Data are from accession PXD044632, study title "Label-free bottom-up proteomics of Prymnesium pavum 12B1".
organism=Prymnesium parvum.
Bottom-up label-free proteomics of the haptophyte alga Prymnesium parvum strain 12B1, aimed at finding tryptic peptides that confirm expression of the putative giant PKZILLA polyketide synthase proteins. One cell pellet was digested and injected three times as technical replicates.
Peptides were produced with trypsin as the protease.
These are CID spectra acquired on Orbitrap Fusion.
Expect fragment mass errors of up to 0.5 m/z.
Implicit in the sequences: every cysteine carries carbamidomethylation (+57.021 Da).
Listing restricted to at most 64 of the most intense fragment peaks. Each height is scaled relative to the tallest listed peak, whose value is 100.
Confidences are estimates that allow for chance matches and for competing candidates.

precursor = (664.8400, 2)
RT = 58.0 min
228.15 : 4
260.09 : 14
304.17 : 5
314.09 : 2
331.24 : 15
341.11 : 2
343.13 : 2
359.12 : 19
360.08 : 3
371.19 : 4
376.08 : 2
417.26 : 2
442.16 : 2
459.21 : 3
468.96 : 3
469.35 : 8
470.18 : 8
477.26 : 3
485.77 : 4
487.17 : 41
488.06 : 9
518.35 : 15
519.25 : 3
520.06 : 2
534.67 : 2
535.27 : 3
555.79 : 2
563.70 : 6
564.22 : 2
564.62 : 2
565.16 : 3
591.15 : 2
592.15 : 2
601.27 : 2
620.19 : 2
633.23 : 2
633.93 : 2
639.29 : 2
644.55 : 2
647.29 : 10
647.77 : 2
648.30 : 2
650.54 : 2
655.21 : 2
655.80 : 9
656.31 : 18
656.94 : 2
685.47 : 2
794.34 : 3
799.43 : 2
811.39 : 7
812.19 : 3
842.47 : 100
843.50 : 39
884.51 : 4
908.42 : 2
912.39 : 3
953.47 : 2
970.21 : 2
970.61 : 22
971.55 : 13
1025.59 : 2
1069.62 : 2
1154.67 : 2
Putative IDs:
1) SGDVQPNITLER [secure]
Mods: none
Chemical formula: C55H93N17O21
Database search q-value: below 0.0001
Measured neutral mass: 1327.665 Da
Identified fragments:
m/z 304.17: y2
m/z 417.26: y3
m/z 518.35: y4
m/z 842.47: y7
m/z 970.61: y8
m/z 485.77: y8²⁺
m/z 535.27: y9²⁺
m/z 260.09: b3
m/z 359.12: b4
m/z 487.17: b5
m/z 811.39: b8
m/z 912.39: b9
m/z 1154.67: b11
m/z 469.35: b5-H2O
m/z 470.18: b5-NH3
m/z 794.34: b8-NH3
m/z 331.24: a4
m/z 459.21: a5
m/z 884.51: a9
m/z 655.80: precursor-H2O²⁺
m/z 360.08: b4 isotope
m/z 488.06: b5 isotope
m/z 519.25: y4 isotope
m/z 812.19: b8 isotope
m/z 843.50: y7 isotope
m/z 971.55: y8 isotope